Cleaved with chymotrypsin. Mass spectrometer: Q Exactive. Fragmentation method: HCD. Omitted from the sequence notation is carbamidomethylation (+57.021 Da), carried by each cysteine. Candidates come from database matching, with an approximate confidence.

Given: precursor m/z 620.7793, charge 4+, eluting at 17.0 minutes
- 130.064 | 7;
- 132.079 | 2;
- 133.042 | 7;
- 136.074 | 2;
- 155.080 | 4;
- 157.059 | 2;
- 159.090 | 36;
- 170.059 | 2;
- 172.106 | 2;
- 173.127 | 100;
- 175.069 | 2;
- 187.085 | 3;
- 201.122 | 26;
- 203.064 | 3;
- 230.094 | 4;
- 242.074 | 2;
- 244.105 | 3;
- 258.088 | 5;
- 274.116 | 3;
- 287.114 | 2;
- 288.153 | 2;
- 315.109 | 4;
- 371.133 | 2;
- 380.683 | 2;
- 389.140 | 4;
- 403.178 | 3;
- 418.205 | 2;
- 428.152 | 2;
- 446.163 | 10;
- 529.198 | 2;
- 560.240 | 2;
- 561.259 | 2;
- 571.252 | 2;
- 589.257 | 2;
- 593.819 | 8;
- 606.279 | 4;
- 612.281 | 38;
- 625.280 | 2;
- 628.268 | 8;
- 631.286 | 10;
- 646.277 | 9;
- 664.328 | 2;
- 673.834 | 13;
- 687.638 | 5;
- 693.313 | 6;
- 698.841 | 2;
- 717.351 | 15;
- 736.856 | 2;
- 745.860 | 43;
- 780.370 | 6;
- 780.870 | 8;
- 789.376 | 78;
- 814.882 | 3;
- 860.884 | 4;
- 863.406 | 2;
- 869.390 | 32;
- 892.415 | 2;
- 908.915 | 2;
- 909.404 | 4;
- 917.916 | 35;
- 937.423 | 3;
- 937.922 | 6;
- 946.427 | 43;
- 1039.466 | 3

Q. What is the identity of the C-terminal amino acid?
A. Y, that is, tyrosine.

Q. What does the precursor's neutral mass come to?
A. M = (m/z − 1.00728) × 4 = 2479.088 Da.

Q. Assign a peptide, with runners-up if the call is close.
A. TVSDWGPCSGSCGQGRTIRHVY
ID confidence: very high

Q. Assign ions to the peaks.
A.
133.042  imm C(cam)
136.074  imm Y
155.080  GP internal
159.090  imm W
173.127  a2+
175.069  SD-CO internal
201.122  b2+
203.064  SD internal
230.094  PC-CO internal
244.105  WG internal
258.088  PC internal
288.153  b3+
315.109  GPC internal
371.133  SDW-H2O internal
389.140  SDW internal
403.178  b4+
418.205  y3+
446.163  SDWG internal
561.259  a5+
589.257  b5+
593.819  y10++
612.281  y16+++
628.268  b6-H2O+
631.286  y17+++
646.277  b6+
673.834  y11++
693.313  y18+++
717.351  y12++
736.856  y13-H2O++
745.860  y13++
780.370  y14-H2O++
780.870  y14-NH3++
789.376  y14++
860.884  y15-NH3++
869.390  y15++
908.915  y16-H2O++
909.404  y16-NH3++
917.916  y16++
937.423  y17-H2O++
937.922  y17-NH3++
946.427  y17++
1039.466  y18++

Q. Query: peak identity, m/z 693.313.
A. The annotation at m/z 693.313 is y18+++, which stands for the last 18 residues (WGPCSGSCGQGRTIRHVY), charge 3+.

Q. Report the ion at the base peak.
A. It is a2+ at m/z 173.127: the first 2 residues (TV), charge 1+, minus CO.

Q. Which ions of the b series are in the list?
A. b2, b3, b4, b5 and b6.

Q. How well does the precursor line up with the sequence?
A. Calc. m/z 620.7853, error -9.7 ppm.